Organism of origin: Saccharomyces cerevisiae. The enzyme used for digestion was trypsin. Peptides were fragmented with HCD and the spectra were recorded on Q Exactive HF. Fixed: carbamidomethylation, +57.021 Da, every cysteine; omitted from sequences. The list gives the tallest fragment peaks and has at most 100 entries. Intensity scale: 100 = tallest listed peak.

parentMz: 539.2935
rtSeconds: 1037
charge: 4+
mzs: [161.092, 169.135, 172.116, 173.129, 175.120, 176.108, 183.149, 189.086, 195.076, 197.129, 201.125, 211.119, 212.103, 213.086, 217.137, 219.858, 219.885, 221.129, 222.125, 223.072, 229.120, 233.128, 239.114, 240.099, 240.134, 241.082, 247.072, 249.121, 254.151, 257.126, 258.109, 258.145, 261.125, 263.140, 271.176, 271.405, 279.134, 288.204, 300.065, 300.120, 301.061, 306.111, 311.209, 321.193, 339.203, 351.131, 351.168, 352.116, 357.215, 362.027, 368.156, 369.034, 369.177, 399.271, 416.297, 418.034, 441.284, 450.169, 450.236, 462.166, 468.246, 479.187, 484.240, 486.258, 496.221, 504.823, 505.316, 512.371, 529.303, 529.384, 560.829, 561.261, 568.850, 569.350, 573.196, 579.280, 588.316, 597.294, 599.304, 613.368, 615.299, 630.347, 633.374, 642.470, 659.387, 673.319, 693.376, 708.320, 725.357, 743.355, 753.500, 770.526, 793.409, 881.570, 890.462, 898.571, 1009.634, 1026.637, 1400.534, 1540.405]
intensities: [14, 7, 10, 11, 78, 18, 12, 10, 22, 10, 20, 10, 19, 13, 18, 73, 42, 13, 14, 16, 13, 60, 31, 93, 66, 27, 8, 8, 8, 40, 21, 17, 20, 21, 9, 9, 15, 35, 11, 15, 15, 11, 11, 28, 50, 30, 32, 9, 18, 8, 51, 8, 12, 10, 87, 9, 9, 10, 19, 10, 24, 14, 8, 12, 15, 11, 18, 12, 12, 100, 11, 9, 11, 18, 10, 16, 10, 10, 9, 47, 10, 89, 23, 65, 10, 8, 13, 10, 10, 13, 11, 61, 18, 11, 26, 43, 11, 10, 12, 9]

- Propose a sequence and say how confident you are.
  EKVEEQEQQQQQIIKIR, almost certain, 99%

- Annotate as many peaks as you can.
  175.120 → y1
288.204 → y2
416.297 → y3
529.384 → y4
642.470 → y5
770.526 → y6
898.571 → y7
1026.637 → y8
258.145 → b2
357.215 → b3
486.258 → b4
615.299 → b5
743.355 → b6
271.176 → y2-NH3
399.271 → y3-NH3
753.500 → y6-NH3
881.570 → y7-NH3
441.284 → y7-NH3++
1009.634 → y8-NH3
505.316 → y8-NH3++
569.350 → y9-NH3++
633.374 → y10-NH3++
890.462 → y14-H2O++
240.134 → b2-H2O
339.203 → b3-H2O
468.246 → b4-H2O
597.294 → b5-H2O
725.357 → b6-H2O